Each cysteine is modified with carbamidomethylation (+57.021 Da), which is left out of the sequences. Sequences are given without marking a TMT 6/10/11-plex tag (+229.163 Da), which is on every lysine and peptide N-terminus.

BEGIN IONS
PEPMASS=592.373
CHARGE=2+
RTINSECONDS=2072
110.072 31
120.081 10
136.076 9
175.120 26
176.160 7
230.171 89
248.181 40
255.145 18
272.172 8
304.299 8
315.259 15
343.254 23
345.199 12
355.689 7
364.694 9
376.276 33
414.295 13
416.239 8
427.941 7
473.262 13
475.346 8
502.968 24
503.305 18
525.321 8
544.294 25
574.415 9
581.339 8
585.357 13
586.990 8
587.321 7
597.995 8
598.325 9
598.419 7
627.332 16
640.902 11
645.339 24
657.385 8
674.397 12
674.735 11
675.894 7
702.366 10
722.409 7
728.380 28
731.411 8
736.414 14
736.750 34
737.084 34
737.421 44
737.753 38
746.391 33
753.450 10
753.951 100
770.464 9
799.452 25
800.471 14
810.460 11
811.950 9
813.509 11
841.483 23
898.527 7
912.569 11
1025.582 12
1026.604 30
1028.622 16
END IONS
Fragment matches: [(175.120, "y1 +R"), (272.172, "y2 +P"), (770.464, "y7"), (841.483, "y8 +A"), (343.254, "b1 +I"), (414.295, "b2 +A"), (598.419, "b4 +LA"), (813.509, "b6 +SQ"), (912.569, "b7 +V"), (255.145, "y2-NH3"), (315.259, "a1"), (230.171, "whole tag")]
Interpretation: IALASQVPR (fairly high)
Modified residues: only the fixed ones | Elemental formula: C50[13C]4H95N14[15N]O14 | Calculated monoisotopic mass: 1182.7287 Da | Intensity explained: 22% | Bond coverage: 6 of 8 | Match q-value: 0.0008 | From protein: Endophilin-A3 (Sh3gl3, O35180) | Protein's organism: Rattus norvegicus | Measured neutral mass: 1182.731 Da | Order taken from the database: L3-A4, S5-Q6

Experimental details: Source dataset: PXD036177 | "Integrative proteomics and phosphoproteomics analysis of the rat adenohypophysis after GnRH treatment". Source species: Rattus norvegicus. Sample details: material: adenohypophysis; multiplexed conditions: negative control and GnRH (gonadorelin) treated. Proteolysis was carried out with trypsin. The fragmentation method was HCD, and the measurements were made on Q Exactive HF.